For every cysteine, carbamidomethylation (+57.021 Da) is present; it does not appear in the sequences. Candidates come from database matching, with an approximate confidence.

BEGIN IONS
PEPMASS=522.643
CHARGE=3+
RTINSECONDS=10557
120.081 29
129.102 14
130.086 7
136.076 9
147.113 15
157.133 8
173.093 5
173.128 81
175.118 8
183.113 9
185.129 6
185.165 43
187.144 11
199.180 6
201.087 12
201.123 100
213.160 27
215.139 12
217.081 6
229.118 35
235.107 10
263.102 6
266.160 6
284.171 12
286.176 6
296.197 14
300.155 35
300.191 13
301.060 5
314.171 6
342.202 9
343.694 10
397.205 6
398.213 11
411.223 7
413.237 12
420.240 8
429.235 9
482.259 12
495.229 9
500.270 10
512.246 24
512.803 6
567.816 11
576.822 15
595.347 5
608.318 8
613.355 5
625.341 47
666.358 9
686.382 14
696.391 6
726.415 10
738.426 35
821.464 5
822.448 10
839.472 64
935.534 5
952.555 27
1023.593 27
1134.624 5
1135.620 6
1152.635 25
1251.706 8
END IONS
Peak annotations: y1 +K (147.113), y2 +H (284.171), y3 +N (398.213), y5 +LN (625.341), y6 +L (738.426), y7 +T (839.472), y7 2+ (420.240), y8 +L (952.555), y9 +A (1023.593), y10 +E (1152.635), y10 2+ (576.822), y11 +V (1251.706), y13 2+ +SI (726.415), b2 +IS (201.123), b6 (613.355), y1-H2O (129.102), y1-NH3 (130.086), y2-H2O (266.160), y4-NH3 (495.229), y5-NH3 (608.318), y7-H2O (821.464), y7-NH3 (822.448), y8-NH3 (935.534), y10-H2O (1134.624), y10-NH3 (1135.620), y10-H2O 2+ (567.816), b2-H2O (183.113), b3-H2O (296.197), b6-H2O (595.347), a2 (173.128), internal-AL-CO (157.133), internal-EA-CO (173.093), internal-AL (185.129), internal-IV-CO (185.165), internal-LT-CO (187.144), internal-EA (201.087), internal-IV (213.160), internal-LT (215.139), internal-VE (229.118), internal-ALT (286.176), internal-VEA (300.155), internal-SIV (300.191), internal-EAL (314.171), internal-IVE (342.202), internal-IVEA (413.237), internal-SIVE (429.235)
Peptide: ISIVEALTLLNNHK selected as M+1 [90%] / LEVKKETLLAM[Oxidation]FK [5%]
The evidence is split between these peptides.
Modifications: none
Formula: C70H121N19O21
Monoisotopic mass: 1563.8984 Da
Residues the ladder does not order: L10-N11

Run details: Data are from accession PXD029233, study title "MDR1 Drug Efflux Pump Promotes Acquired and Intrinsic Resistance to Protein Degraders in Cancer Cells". The sample was sourced from Homo sapiens. Sample details: strain: SUM159; material: cancer cells; resistance: MZ1-resistant; extract: total proteome. Digestion of the proteins employed trypsin. The method of fragmentation was HCD.